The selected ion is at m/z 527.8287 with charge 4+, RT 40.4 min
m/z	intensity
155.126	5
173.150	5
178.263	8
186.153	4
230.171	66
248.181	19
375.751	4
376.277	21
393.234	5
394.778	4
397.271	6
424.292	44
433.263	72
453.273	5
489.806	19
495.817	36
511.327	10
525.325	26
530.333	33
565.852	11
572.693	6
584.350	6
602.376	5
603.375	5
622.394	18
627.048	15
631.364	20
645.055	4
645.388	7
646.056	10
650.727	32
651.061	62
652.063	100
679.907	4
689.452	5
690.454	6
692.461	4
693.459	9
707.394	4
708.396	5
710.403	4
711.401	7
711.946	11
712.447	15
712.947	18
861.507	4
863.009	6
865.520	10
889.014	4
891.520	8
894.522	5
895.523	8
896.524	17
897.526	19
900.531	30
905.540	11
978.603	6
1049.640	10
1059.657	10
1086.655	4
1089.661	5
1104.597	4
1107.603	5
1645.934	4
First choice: [+229.1629]-YK[+229.1629]DLAPDNK[+229.1629]K[+229.1629]
ID confidence: 99%
PTMs: a TMT 6/10/11-plex tag on the N-terminus, a TMT 6/10/11-plex tag on K2, a TMT 6/10/11-plex tag on K9 and a TMT 6/10/11-plex tag on K10; Molecular formula: C85[13C]16H166N18[15N]4O25; Theoretical neutral mass: 2107.2813 Da; Precursor error: +2.1 ppm; Matched intensity: 40%; Backbone bonds with an ion: 7 of 9; Source protein: RNA transcription, translation and transport factor protein (Rtraf, A0A061IJD8); Residues: 99-108; Taxon: Cricetulus griseus; Measured neutral mass: 2107.286 Da; Order not shown by the fragments: P6-D7, N8-K9
Identified fragments: 230.171 = whole tag, 375.751 = b2(2+), 376.277 = y1, 393.234 = b1, 424.292 = y3(2+), 433.263 = b3(2+), 489.806 = b4(2+), 525.325 = b5(2+), 530.333 = y5(2+), 565.852 = y6(2+), 572.693 = y9(3+), 622.394 = y7(2+), 631.364 = b7(2+), 679.907 = y8(2+), 865.520 = b3, 978.603 = b4, 1049.640 = b5, 1059.657 = y5

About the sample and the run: The sample material stems from Cricetulus griseus. Recorded for this sample: tmt channels: CHO-K1-IgG cells, CHL-YN-IgG cells, lung tissue (triplicates); fraction: 24. Enzyme: trypsin. Instrument and fragmentation method: Orbitrap Fusion Lumos, HCD.